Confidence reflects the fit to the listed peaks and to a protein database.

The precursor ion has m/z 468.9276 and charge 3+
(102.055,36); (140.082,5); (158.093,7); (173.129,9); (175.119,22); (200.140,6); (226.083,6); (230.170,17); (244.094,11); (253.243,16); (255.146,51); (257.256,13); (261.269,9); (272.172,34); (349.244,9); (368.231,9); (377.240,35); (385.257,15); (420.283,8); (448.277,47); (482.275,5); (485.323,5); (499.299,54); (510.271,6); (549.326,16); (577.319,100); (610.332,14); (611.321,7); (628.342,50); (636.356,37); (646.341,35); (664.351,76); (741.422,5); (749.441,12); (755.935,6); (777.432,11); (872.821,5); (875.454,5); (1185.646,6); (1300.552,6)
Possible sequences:
1. (tmt)-FAESLENLPR	secure, 99%
Mods: a TMT 6/10/11-plex tag on the N-terminus; Calculated monoisotopic mass: 1403.7612 Da; Precursor error: -0.1 ppm; Matched intensity: 88%; Backbone bonds with an ion: 9 of 9
Identified fragments:
(102.055,36) imm(E); (140.082,5) none; (158.093,7) y1-NH3; (173.129,9) none; (175.119,22) y1; (200.140,6) none; (226.083,6) EN-H2O internal; (230.170,17) tag ion; (244.094,11) EN internal; (253.243,16) none; (255.146,51) y2-NH3; (257.256,13) none; (261.269,9) none; (272.172,34) y2; (349.244,9) a1; (368.231,9) y3-NH3; (377.240,35) b1; (385.257,15) y3; (420.283,8) a2; (448.277,47) b2; (482.275,5) y4-NH3; (485.323,5) none; (499.299,54) y4; (510.271,6) none; (549.326,16) a3; (577.319,100) b3; (610.332,14) y5-H2O; (611.321,7) y5-NH3; (628.342,50) y5; (636.356,37) a4; (646.341,35) b4-H2O; (664.351,76) b4; (741.422,5) y6; (749.441,12) a5; (755.935,6) none; (777.432,11) b5; (872.821,5) none; (875.454,5) none; (1185.646,6) none; (1300.552,6) none

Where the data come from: The biological material was derived from Mytilus galloprovincialis. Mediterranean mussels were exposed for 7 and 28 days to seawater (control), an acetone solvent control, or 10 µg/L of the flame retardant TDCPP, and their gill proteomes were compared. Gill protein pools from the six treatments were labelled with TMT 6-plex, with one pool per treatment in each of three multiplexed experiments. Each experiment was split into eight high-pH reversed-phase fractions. Digestion: trypsin. Recorded on LTQ Orbitrap Elite.